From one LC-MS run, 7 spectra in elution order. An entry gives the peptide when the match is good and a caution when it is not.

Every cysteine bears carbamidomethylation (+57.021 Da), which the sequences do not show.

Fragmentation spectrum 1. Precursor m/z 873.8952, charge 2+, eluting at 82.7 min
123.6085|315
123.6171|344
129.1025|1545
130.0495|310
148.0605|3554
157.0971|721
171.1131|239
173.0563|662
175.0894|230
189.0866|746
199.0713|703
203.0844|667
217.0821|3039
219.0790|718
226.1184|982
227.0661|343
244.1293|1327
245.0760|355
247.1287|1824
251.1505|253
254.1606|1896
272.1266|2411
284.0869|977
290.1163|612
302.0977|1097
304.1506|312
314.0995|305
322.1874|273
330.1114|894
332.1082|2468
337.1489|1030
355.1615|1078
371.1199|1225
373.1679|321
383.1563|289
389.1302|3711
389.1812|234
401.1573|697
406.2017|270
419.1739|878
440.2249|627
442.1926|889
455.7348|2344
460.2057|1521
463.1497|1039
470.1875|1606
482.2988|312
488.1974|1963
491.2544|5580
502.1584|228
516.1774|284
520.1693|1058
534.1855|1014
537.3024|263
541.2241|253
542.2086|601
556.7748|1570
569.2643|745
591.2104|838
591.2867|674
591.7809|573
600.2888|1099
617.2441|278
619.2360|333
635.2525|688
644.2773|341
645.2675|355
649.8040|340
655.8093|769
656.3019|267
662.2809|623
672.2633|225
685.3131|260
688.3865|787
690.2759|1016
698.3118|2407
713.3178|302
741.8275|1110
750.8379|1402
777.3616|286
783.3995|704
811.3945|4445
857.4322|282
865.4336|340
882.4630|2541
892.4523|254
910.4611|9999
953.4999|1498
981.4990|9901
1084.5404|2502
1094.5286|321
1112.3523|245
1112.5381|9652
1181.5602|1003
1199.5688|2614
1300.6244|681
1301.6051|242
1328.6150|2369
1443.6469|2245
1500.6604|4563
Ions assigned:
148.0605 → y_1 +E
247.1287 → y_2 +V
304.1506 → y_3 +G
419.1739 → y_4 +D
635.2525 → y_6 +SE
254.1606 → b_2 +RP
440.2249 → b_4 +GE
569.2643 → b_5 +E
698.3118 → b_6 +E
811.3945 → b_7 +I
910.4611 → b_8 +V
455.7348 → b_8 2+
981.4990 → b_9 +A
491.2544 → b_9 2+
1112.5381 → b_10 +M
556.7748 → b_10 2+
1199.5688 → b_11 +S
600.2888 → b_11 2+
1328.6150 → b_12 +E
1443.6469 → b_13 +D
1500.6604 → b_14 +G
750.8379 → b_14 2+
130.0495 → y_1-H2O
617.2441 → y_6-H2O
892.4523 → b_8-H2O
1094.5286 → b_10-H2O
1181.5602 → b_11-H2O
591.2867 → b_11-H2O 2+
591.7809 → b_11-NH3 2+
655.8093 → b_12-H2O 2+
656.3019 → b_12-NH3 2+
713.3178 → b_13-H2O 2+
741.8275 → b_14-H2O 2+
783.3995 → a_7
882.4630 → a_8
953.4999 → a_9
1084.5404 → a_10
1300.6244 → a_12
129.1025 → int(GV-CO)
157.0971 → int(GV)
171.1131 → int(VA)
173.0563 → int(DG)
175.0894 → int(AM-CO)
189.0866 → int(SE-CO)
199.0713 → int(SE-H2O)
203.0844 → int(AM)
217.0821 → int(SE)
219.0790 → int(MS)
227.0661 → int(ED-H2O)
245.0760 → int(ED)
272.1266 → int(DGV)
284.0869 → int(EDG-H2O)
290.1163 → int(AMS)
302.0977 → int(EDG)
314.0995 → int(SED-H2O)
332.1082 → int(SED)
389.1302 → int(SEDG)
463.1497 → int(MSED)
542.2086 → int(PGEEE)
Candidate sequences: {"RPGEEEIVAMSEDGVE": "99%"}
Calculated mass: 1745.7778 Da; Observed mass: 1745.776 Da; Order taken from the database: R1-P2, G3-E4

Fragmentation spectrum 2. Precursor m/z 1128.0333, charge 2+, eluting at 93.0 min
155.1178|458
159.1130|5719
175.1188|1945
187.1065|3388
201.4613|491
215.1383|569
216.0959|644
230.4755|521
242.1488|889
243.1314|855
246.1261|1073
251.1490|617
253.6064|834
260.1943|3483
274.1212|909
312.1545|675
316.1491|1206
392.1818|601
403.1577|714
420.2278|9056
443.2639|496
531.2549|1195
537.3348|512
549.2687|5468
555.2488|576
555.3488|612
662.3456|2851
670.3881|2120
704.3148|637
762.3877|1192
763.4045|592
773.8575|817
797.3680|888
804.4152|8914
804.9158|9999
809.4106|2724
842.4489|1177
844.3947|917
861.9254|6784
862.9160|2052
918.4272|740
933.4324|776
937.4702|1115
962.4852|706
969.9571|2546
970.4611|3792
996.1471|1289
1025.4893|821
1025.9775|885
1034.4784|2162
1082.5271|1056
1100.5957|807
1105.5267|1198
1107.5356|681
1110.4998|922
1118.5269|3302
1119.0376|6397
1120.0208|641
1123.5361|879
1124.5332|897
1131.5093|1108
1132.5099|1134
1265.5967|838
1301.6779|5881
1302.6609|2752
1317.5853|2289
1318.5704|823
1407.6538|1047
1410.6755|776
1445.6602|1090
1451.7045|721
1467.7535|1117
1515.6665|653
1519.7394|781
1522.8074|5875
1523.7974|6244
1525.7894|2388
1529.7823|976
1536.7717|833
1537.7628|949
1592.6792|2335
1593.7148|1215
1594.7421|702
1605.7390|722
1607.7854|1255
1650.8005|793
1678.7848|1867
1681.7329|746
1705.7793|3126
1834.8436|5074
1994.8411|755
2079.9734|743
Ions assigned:
260.1943 → y_2 +LK
420.2278 → y_3 +C
549.2687 → y_4 +E
662.3456 → y_5 +L
809.4106 → y_6 +F
937.4702 → y_7 +Q
1123.5361 → y_9 +GE
1536.7717 → y_13
1607.7854 → y_14 +A
804.4152 → y_14 2+
861.9254 → y_15 2+ +D
969.9571 → y_17 2+ +TD
1034.4784 → y_18 2+ +E
187.1065 → b_2 +SV
316.1491 → b_3 +E
1131.5093 → b_11
1317.5853 → b_13 +GE
1445.6602 → b_14 +Q
1592.6792 → b_15 +F
1705.7793 → b_16 +L
1834.8436 → b_17 +E
1994.8411 → b_18 +C
531.2549 → y_4-H2O
1105.5267 → y_9-H2O
1519.7394 → y_13-NH3
1025.4893 → y_18-H2O 2+
1025.9775 → y_18-NH3 2+
844.3947 → b_16-H2O 2+
159.1130 → a_2
1118.5269 → precursor-H2O 2+
1119.0376 → precursor-NH3 2+
215.1383 → int(LE-CO)
216.0959 → int(AGS)
243.1314 → int(LE)
246.1261 → int(CL-CO)
274.1212 → int(CL)
804.9158 → y_14 2+ 13C
970.4611 → y_17 2+ 13C
1124.5332 → y_9 13C
1132.5099 → b_11 13C
1537.7628 → y_13 13C
Candidate sequences: {"SVETDDAGSLRGEQFLECLK with an M+1 precursor": "99%"}
Calculated mass: 2253.0583 Da; Observed mass: 2254.052 Da (M+1 peak); Order taken from the database: S1-V2, T4-D5, G8-R11, G12-E13, L19-K20

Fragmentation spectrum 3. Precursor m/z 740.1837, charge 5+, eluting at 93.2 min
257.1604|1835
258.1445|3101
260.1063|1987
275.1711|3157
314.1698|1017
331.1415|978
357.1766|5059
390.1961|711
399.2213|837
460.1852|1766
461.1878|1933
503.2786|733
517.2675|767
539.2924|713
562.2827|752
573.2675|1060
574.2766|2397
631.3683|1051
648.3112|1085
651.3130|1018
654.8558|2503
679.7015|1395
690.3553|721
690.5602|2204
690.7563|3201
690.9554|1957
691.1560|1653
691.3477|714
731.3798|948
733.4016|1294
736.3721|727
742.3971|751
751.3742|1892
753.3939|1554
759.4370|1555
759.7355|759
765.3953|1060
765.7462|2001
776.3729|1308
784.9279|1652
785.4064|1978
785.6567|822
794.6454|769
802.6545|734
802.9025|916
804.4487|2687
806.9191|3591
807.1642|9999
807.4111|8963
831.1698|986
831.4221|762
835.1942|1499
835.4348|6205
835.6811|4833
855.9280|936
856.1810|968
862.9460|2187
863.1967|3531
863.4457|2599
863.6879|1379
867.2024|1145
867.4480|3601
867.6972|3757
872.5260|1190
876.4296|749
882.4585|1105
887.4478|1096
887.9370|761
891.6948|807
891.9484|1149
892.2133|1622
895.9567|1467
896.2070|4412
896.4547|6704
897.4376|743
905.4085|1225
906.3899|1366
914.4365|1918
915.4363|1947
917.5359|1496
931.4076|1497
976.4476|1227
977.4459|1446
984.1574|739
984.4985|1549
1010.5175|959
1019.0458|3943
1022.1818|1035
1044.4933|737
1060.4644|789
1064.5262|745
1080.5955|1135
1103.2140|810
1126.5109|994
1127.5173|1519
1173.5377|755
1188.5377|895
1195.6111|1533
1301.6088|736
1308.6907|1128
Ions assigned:
275.1711 → y_2 +QK
390.1961 → y_3 +D
503.2786 → y_4 +L
631.3683 → y_5 +K
759.4370 → y_6 +Q
872.5260 → y_7 +L
784.9279 → y_13 2+
1019.0458 → y_17 2+
679.7015 → y_17 3+
357.1766 → b_3 +LDQ
1064.5262 → b_28 3+
257.1604 → y_2-H2O
258.1445 → y_2-NH3
742.3971 → y_6-NH3
1010.5175 → y_17-NH3 2+
539.2924 → b_5-H2O
Candidate sequences: {"LDQISESGRDLADEKPENKPEIDELLQKLDQK with an M+3 precursor": "90%"}
Calculated mass: 3692.8745 Da; Observed mass: 3695.882 Da (M+3 peak); Order taken from the database: L1-Q3, I4-K15, P16-K19, P20-L25, Q31-K32

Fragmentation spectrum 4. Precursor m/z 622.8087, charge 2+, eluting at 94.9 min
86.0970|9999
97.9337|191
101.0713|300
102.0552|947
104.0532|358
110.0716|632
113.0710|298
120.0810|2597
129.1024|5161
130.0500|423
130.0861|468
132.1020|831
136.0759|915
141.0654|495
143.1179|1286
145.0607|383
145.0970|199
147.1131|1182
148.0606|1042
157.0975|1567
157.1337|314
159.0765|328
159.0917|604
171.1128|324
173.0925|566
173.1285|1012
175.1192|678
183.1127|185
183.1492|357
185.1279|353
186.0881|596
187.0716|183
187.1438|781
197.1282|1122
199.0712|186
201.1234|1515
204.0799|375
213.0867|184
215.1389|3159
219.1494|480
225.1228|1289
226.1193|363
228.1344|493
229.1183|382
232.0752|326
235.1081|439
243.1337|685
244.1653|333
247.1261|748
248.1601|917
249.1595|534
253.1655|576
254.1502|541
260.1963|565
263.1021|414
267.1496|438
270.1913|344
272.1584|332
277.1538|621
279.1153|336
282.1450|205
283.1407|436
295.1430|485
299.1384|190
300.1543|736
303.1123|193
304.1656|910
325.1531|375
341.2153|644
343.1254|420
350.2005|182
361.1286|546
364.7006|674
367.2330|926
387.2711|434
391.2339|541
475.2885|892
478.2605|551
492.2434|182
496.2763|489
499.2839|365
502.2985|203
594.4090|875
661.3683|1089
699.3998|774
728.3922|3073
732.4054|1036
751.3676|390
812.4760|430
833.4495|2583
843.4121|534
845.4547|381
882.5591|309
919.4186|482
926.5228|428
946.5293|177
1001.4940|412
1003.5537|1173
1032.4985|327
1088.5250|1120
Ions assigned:
175.1192 → y_1 +R
387.2711 → y_3 +VI
502.2985 → y_4 +D
728.3922 → y_6 +PE
364.7006 → y_6 2+
843.4121 → y_7 +D
1001.4940 → y_9 +GT
1088.5250 → y_10 +S
157.0975 → b_1 +[+43.0058]-I
270.1913 → y_2-H2O
492.2434 → y_9-H2O 2+
226.1193 → b_2-H2O
283.1407 → b_3-H2O
129.1024 → a_1
86.0970 → immonium L/I
102.0552 → immonium E
Candidate sequences: {"[+43.0058]-ISGTDPEDVIR": "90%"}
Calculated mass: 1243.6044 Da; Observed mass: 1243.603 Da; Order taken from the database: G3-T4, P6-E7, V9-I10

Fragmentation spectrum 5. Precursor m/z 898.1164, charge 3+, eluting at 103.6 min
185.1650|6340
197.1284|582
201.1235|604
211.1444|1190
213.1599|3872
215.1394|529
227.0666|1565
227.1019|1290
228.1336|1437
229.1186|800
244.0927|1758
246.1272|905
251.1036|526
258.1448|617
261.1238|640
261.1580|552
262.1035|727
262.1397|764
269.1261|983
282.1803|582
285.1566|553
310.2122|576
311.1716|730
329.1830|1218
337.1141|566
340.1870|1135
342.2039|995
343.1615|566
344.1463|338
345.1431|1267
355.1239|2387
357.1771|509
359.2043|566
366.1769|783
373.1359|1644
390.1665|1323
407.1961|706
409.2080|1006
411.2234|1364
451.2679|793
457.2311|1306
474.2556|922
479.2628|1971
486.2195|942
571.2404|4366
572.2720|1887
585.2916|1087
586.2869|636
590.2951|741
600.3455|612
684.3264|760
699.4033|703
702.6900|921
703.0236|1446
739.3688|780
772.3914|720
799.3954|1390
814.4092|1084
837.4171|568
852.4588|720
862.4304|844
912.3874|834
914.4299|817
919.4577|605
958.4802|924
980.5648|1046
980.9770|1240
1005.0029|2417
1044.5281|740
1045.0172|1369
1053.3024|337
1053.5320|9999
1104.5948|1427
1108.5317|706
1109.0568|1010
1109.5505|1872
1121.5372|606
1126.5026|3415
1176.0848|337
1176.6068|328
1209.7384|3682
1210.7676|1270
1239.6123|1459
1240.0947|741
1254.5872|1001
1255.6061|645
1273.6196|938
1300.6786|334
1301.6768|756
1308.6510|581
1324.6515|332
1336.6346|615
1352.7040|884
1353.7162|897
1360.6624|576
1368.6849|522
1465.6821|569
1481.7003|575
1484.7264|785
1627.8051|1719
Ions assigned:
262.1397 → y_2 +DK
409.2080 → y_3 +F
572.2720 → y_4 +Y
799.3954 → y_6 +VQ
914.4299 → y_7 +D
1126.5026 → y_9 +PD
1254.5872 → y_10 +K
1627.8051 → y_13 +PYL
814.4092 → y_13 2+
1005.0029 → y_17 2+
1053.5320 → y_18 2+ +P
1239.6123 → y_21 2+ +EDQ
213.1599 → b_2 +LV
342.2039 → b_3 +E
457.2311 → b_4 +D
585.2916 → b_5 +Q
862.4304 → y_14-NH3 2+
919.4577 → y_15-NH3 2+
1044.5281 → y_18-H2O 2+
1045.0172 → y_18-NH3 2+
1109.0568 → y_19-NH3 2+
185.1650 → a_2
269.1261 → int(PGN)
285.1566 → int(GNL)
343.1615 → int(DVQ)
344.1463 → int(VED)
355.1239 → int(EDQ-H2O)
366.1769 → int(PPGN)
373.1359 → int(EDQ)
479.2628 → int(PPGNL)
1109.5505 → y_19-NH3 2+ 13C
Candidate sequences: {"LVEDQPPGNLPYLKPDDVQYFDK with an M+2 precursor": "98%"}
Calculated mass: 2689.3275 Da; Observed mass: 2691.327 Da (M+2 peak); Order taken from the database: L1-V2, P7-L10, P11-L13, P15-D16, V18-Q19, D22-K23

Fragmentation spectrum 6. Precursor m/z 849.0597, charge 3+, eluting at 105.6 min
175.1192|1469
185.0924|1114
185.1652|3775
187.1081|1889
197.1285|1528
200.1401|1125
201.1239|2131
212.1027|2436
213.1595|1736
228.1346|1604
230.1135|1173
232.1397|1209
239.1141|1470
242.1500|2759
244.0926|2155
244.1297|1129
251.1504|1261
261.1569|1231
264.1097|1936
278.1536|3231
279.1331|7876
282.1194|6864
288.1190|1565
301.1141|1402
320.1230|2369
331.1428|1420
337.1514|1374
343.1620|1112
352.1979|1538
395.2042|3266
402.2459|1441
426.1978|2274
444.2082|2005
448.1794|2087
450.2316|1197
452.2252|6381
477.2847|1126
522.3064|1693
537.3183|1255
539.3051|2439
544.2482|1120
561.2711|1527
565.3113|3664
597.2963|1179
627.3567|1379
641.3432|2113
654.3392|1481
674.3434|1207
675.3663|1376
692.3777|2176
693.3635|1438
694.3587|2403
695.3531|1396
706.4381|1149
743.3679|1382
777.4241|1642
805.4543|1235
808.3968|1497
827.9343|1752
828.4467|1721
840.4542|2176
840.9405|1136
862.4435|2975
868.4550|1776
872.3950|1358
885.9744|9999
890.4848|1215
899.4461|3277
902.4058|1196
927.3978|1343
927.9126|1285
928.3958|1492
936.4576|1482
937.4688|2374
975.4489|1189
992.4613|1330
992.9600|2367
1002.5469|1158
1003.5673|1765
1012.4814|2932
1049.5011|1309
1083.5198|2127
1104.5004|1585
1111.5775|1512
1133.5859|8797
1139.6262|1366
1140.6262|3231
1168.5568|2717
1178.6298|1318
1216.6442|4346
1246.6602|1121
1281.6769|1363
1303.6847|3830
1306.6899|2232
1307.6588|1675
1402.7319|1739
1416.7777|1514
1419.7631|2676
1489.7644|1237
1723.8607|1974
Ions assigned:
278.1536 → y_2 +MK
477.2847 → y_4 +KA
693.3635 → y_6 +TD
808.3968 → y_7 +D
1012.4814 → y_9 +GF
1083.5198 → y_10 +A
872.3950 → y_16 2+
992.9600 → y_18 2+ +LQ
1049.5011 → y_19 2+ +I
320.1230 → b_3 +FGD
448.1794 → b_4 +Q
561.2711 → b_5 +I
674.3434 → b_6 +L
927.3978 → y_17-H2O 2+
927.9126 → y_17-NH3 2+
1104.5004 → y_20-H2O 2+
544.2482 → b_5-NH3
Candidate sequences: {"FGDQILQIDGEN[+0.9840]MAGFDTDKAMK": "65%", "FGDQILQ[+0.9840]IDGENMAGFDTDKAMK": "10%"}
The doubt is over which residue is modified.
Observed mass: 2544.157 Da

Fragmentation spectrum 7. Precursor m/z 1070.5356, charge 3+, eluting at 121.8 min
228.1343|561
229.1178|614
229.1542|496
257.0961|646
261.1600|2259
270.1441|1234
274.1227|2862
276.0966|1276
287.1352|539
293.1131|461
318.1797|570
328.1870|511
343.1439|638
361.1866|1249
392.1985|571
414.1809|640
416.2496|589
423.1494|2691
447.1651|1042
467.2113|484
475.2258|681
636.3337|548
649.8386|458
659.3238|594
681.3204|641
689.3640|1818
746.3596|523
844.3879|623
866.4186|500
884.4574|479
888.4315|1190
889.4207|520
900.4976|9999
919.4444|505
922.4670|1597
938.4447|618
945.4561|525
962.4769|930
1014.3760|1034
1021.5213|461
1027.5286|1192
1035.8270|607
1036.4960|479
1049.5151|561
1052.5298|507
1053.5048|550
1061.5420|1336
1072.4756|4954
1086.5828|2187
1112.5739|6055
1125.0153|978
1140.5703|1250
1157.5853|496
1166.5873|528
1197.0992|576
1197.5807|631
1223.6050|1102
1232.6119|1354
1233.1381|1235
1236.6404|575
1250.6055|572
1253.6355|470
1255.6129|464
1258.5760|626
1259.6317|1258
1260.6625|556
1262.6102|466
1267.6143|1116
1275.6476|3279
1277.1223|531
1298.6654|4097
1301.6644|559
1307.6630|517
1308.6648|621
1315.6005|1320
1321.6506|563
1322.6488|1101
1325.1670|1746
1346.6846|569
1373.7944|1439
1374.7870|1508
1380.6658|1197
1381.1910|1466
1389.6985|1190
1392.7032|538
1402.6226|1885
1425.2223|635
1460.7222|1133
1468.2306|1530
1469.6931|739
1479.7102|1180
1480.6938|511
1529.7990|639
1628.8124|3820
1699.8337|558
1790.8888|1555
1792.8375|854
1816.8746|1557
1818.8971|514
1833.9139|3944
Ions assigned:
900.4976 → y_7
1112.5739 → y_9 +PD
1259.6317 → y_10 +F
1346.6846 → y_11 +S
1460.7222 → y_12 +N
1628.8124 → y_14 +PA
1699.8337 → y_15 +A
962.4769 → y_17 2+ +SH
1275.6476 → y_23 2+
1325.1670 → y_24 2+ +V
1468.2306 → y_27 2+ +SAQ
274.1227 → b_2 +LC
659.3238 → b_6
746.3596 → b_7 +S
1818.8971 → y_16-H2O
1223.6050 → y_22-NH3 2+
1380.6658 → y_25-NH3 2+
343.1439 → b_3-H2O
414.1809 → b_4-H2O
866.4186 → b_17-NH3 2+
1301.6644 → b_25-H2O 2+
287.1352 → int(SAQ)
447.1651 → int(CSAQ)
Candidate sequences: {"LCSAQVSALNQISHAPANSFPDPTLWLDR with an M+1 precursor": "55%", "LCSAQVSALN[+0.9840]QISHAPANSFPDPTLWLDR": "25%", "LCSAQVSALNQ[+0.9840]ISHAPANSFPDPTLWLDR": "10%"}
Observed mass: 3208.585 Da (M+1 peak)

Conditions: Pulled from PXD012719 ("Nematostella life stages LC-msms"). Species sampled: Nematostella vectensis. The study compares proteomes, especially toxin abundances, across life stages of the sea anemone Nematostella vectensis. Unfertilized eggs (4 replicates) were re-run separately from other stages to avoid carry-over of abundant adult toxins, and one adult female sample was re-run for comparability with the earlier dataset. Protease used: trypsin. The instrument was Q Exactive, and the fragmentation method was HCD.